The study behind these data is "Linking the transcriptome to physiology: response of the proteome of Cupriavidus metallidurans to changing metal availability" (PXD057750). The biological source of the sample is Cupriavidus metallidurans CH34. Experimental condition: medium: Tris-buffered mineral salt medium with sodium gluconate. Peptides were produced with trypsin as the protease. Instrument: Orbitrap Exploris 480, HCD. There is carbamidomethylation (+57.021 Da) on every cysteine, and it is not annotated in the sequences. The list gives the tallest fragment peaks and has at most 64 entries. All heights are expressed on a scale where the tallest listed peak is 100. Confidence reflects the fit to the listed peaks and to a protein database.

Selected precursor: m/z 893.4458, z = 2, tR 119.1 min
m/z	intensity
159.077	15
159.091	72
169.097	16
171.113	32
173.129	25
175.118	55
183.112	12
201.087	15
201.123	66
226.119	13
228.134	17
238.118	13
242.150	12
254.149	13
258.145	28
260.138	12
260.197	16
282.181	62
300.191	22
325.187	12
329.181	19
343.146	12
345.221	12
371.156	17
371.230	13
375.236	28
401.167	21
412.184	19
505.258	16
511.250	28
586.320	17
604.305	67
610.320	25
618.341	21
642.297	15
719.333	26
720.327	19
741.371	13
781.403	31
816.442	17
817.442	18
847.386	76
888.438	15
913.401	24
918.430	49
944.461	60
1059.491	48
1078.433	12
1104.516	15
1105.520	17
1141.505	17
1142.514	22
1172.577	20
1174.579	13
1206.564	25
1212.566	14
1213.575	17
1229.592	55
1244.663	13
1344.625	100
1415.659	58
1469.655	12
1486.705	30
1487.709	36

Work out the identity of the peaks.
y1 +R	175.118
y3 +AV	345.221
y4 +C	505.258
y5 +L	618.341
y6 +Y	781.403
y7 +Y	944.461
y8 +D	1059.491
y9 +L	1172.577
y10 +G	1229.592
y11 +N(+0.98)	1344.625
y12 +A	1415.659
y13 +A	1486.705
b2 +LS	201.123
b3 +V	300.191
b4 +A	371.230
y10-17	1212.566
b2-18	183.112
b3-18	282.181
a2	173.129
VA internal	171.113
VAA internal	242.150
SVA internal	258.145
SVAA internal	329.181
N(+0.98)GLD internal	401.167
y10-17 M+1	1213.575
y13 M+1	1487.709

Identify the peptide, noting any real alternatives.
{"LSVAAN(+0.98)GLDYYLCAVR": "very high, 99%"}